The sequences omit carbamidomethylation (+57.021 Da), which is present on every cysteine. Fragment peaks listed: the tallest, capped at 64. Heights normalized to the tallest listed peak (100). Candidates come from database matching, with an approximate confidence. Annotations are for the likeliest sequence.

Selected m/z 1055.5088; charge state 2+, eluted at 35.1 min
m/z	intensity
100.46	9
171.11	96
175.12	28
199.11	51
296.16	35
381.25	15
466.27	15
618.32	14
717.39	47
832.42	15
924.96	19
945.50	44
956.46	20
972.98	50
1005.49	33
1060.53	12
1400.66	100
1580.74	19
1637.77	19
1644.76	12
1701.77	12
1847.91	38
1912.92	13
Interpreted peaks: 175.12 [y1 +R] | 618.32 [y5] | 717.39 [y6 +V] | 832.42 [y7 +D] | 945.50 [y8 +I] | 1060.53 [y9 +D] | 1400.66 [y12 +PNE] | 1644.76 [y14 +PM[Oxidation]] | 1701.77 [y15 +G] | 956.46 [y17++ +PL] | 199.11 [b2 +TP] | 296.16 [b3 +P] | 466.27 [b5 +LG] | 1637.77 [y15-CH4SO] | 1847.91 [y17-CH4SO] | 171.11 [a2]
Candidate peptides: {"TPPLGPM[Oxidation]PNEDIDVSNLER": "99%"}
Formula: C89H144N24O33S; Share of listed intensity explained: 78%; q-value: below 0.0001; From protein: Large ribosomal subunit protein mL38 (Mrpl38, Q8K2M0); Location: 29-47; Species: Mus musculus; Residues the ladder does not order: T1-P2, P6-M7, P8-E10, S15-E18

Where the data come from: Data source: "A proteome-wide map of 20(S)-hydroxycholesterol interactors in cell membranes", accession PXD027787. The sample originates from Mus musculus. Sample conditions: strain: NIH3T3; material: cell lysate; extract: biotinylated 20(S)-hydroxycholesterol probe pulldown. The digesting enzyme was trypsin. Fragmentation = HCD.